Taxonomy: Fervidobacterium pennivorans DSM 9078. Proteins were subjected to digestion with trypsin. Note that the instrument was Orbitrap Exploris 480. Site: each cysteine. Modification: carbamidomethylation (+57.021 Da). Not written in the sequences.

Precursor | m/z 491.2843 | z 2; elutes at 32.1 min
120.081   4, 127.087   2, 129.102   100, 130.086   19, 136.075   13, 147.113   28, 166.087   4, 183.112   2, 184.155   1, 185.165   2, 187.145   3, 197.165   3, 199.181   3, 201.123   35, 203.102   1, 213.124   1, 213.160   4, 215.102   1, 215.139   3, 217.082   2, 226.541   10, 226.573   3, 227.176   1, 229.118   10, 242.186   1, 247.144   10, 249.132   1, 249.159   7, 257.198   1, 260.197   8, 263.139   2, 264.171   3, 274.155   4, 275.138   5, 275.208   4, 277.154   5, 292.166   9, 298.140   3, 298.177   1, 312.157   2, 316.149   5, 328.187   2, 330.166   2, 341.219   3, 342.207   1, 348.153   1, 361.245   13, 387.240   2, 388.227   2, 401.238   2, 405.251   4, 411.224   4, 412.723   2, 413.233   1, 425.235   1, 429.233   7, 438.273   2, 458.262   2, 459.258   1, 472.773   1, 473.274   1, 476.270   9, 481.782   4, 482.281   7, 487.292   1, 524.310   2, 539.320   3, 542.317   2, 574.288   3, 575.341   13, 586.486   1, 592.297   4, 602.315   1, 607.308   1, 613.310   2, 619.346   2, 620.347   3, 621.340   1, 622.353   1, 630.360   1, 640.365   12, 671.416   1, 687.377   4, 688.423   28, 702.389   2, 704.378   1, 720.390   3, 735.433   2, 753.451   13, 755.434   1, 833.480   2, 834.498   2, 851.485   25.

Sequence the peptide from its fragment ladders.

From precursor m/z 491.2843 and charge 2+, the neutral mass comes to 980.554 Da.

y series, read from the C-terminus, starting from water plus a proton (19.018):
y1 147.113: +128.095 = K
y2 275.208: +128.095 = K
y3 438.273: +163.065 = Y
y4 539.320: +101.047 = T
y5 640.365: +101.045 = T
y6 753.451: +113.086 = L/I
Last y ion to whole peptide (MH+): 228.11 = maybe D + L/I, or E + V, or M + P; order not shown

Beginning at a proton (1.007), read the b ions from the N-terminus:
b2 229.118: +228.111 = maybe D + L/I, or E + V, or M + P; order not shown
b3 342.207: +113.089 = L/I

That gives {228.111}LTTYKK; these steps do not settle the rest. Any L could be I.

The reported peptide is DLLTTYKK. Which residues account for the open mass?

The gap of 228.111 is DL, calculated 228.111.
Peptide mass: 980.554 Da (calculated).

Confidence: 99%
Identified fragments:
129.102  y1-H2O
130.086  y1-NH3
136.075  Y immonium
147.113  y1
201.123  a2
229.118  b2
257.198  y2-H2O
275.208  y2
342.207  b3
425.235  b4-H2O
438.273  y3
482.281  p-H2O 2+
539.320  y4
622.353  y5-H2O
640.365  y5
735.433  y6-H2O
753.451  y6
Probable second peptide in the scan: KYIVDTLK/2 at m/z 490.29, with y2 260.197, b2 292.166, y3 361.245, b3 405.251, y4 476.270, y5 575.341, b5 619.346, y6 688.423, b6 720.390, b7 833.480, y7 851.485